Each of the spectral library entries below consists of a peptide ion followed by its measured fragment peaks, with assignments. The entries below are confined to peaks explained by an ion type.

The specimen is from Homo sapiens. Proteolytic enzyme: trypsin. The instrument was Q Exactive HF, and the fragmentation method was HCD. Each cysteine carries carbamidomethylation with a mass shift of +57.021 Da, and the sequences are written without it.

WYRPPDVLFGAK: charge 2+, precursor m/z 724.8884
120.081,1.00 F immonium
129.102,0.97 y(1)-H2O
130.086,0.44 y(1)-NH3
136.076,0.37 Y immonium
147.113,0.78 y(1)
159.092,0.80 W immonium
201.124,0.20 y(2)-NH3
218.150,0.22 y(2)
275.171,0.45 y(3)
422.240,0.35 y(4)
506.252,0.17 b(3)
815.386,0.35 b(6)
914.452,0.28 b(7)
943.531,0.22 y(9)
1027.538,0.33 b(8)
1174.607,0.17 b(9)
Probability correct: 99%